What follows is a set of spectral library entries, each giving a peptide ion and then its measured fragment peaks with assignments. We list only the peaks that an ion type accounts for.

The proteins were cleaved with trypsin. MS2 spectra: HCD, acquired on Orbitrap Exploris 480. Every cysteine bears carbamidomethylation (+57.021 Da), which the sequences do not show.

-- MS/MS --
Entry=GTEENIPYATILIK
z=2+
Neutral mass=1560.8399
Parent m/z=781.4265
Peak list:
> {102.055, 87} immonium E
> {129.102, 72} y1-H2O
> {130.086, 37} y1-NH3
> {136.075, 35} immonium Y
> {141.066, 70} b2-H2O
> {147.113, 94} y1
> {159.076, 49} b2
> {231.097, 54} int TE
> {244.093, 34} int EN
> {259.092, 46} int EE
> {260.197, 37} y2
> {270.109, 81} b3-H2O
> {355.123, 52} int EEN-H2O
> {373.135, 44} int EEN
> {373.280, 48} y3
> {417.159, 37} b4
> {433.210, 43} int PYAT
> {513.193, 34} b5-H2O
> {514.176, 73} b5-NH3
> {531.203, 49} b5
> {546.292, 57} int PYATI
> {616.291, 38} a6
> {626.274, 51} b6-H2O
> {627.262, 98} b6-NH3
> {644.286, 112} b6
> {658.450, 36} y6
> {659.375, 126} int PYATIL
> {918.564, 999} y8
> {1031.651, 89} y9
> {1145.696, 86} y10
> {1274.743, 37} y11
Estimated probability: 99%

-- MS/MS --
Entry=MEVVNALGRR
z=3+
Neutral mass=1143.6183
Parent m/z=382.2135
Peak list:
> {102.055, 36} immonium E
> {104.053, 622} immonium M
> {112.087, 41} immonium R-NH3
> {143.118, 141} int LG-CO
> {171.113, 35} int LG
> {171.149, 120} int VV-CO
> {175.119, 163} y1
> {186.123, 47} int VN-CO
> {199.145, 45} int VV
> {201.123, 102} int EV-CO
> {214.118, 44} int VN
> {229.118, 61} int EV
> {233.095, 248} a2
> {261.090, 184} b2
> {286.684, 27} y5^2+
> {313.187, 24} int VVN
> {343.706, 123} y6^2+
> {371.214, 45} y3-NH3
> {388.243, 24} y3
> {393.240, 346} y7^2+
> {442.774, 928} y8^2+
> {484.299, 28} y4-NH3
> {498.290, 168} y9-H2O^2+
> {501.324, 26} y4
> {507.296, 999} y9^2+
> {555.338, 46} y5-NH3
> {572.360, 24} y5
> {669.383, 88} y6-NH3
> {686.404, 77} y6
> {768.444, 56} y7-NH3
Estimated probability: 95%

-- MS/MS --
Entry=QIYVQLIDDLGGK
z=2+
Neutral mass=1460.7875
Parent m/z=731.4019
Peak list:
> {101.071, 131} a1
> {129.102, 157} y1-H2O
> {130.086, 44} y1-NH3
> {136.075, 616} immonium Y
> {147.113, 114} y1
> {199.180, 120} int LI-CO
> {200.139, 73} int VQ-CO
> {201.123, 79} int ID-CO
> {204.134, 112} y2
> {214.154, 999} a2
> {224.139, 216} b2-H2O
> {225.121, 54} b2-NH3
> {227.175, 89} int LI
> {228.134, 167} int VQ
> {229.117, 82} int ID
> {235.144, 174} int YV-CO
> {242.149, 520} b2
> {261.155, 243} y3
> {263.138, 65} int YV
> {341.219, 53} int VQL
> {374.239, 249} y4
> {387.202, 157} b3-H2O
> {388.186, 279} b3-NH3
> {391.197, 127} int YVQ
> {405.213, 234} b3
> {470.759, 64} y9-H2O^2+
> {486.271, 90} b4-H2O
> {487.255, 179} b4-NH3
> {489.266, 174} y5
> {504.282, 124} b4
> {604.292, 366} y6
> {614.331, 75} b5-H2O
> {615.316, 73} b5-NH3
> {717.377, 511} y7
> {722.395, 860} p-H2O^2+
> {727.415, 60} b6-H2O
> {728.403, 82} b6-NH3
> {830.460, 685} y8
> {940.510, 118} y9-H2O
> {941.494, 460} y9-NH3
> {958.519, 637} y9
> {1057.587, 481} y10
> {1070.551, 90} b9-H2O
> {1220.651, 968} y11
Estimated probability: 99%

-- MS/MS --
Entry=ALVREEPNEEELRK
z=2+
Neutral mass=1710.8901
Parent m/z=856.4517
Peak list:
> {129.102, 124} y1-H2O
> {147.113, 54} y1
> {185.128, 35} b2
> {416.297, 268} y3
> {440.296, 45} b4
> {545.336, 71} y4
> {569.337, 43} b5
> {674.385, 104} y5
> {698.382, 226} b6
> {783.398, 291} b13^2+
> {803.428, 64} y6
> {847.446, 362} p-H2O^2+
> {847.941, 999} p-NH3^2+
> {1014.523, 252} y8
> {1038.529, 115} b9
> {1143.567, 60} y9
> {1167.564, 94} b10
> {1272.605, 76} y10
> {1296.604, 307} b11
> {1409.677, 43} b12
Estimated probability: 99%

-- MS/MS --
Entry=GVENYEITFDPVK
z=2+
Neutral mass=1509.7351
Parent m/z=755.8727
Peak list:
> {102.055, 224} immonium E
> {120.081, 177} immonium F
> {129.102, 999} a2
> {136.076, 270} immonium Y
> {147.113, 340} y1
> {157.097, 292} b2
> {286.139, 128} b3
> {343.235, 343} y3
> {458.264, 131} y4
> {605.327, 106} y5
> {706.376, 352} y6
> {819.462, 315} y7
> {948.503, 359} y8
> {1111.563, 211} y9
> {1225.610, 147} y10
> {1226.607, 154} y10 isotope
Estimated probability: 99%

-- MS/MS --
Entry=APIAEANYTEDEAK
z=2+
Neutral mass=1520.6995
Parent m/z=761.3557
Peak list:
> {129.102, 195} y1-H2O
> {130.086, 84} y1-NH3
> {141.102, 426} a2
> {147.113, 232} y1
> {157.133, 45} int IA-CO
> {169.097, 711} b2
> {183.149, 254} int PI-CO
> {185.128, 63} int IA
> {211.144, 178} int PI
> {218.149, 171} y2
> {272.124, 59} int AEA
> {282.181, 427} b3
> {314.170, 46} int IAE
> {325.225, 72} a4
> {347.193, 62} y3
> {353.218, 228} b4
> {411.223, 109} int PIAE
> {454.268, 71} a5
> {462.217, 92} y4
> {482.260, 188} b5
> {553.298, 84} b6
> {591.262, 87} y5
> {596.300, 62} int PIAEAN
> {692.308, 214} y6
> {725.837, 366} y13^2+
> {855.373, 157} y7
> {969.414, 318} y8
> {1040.451, 540} y9
> {1151.489, 71} y10-H2O
> {1169.495, 514} y10
> {1223.512, 48} y11-NH3
> {1240.532, 999} y11
> {1353.615, 350} y12
Estimated probability: 99%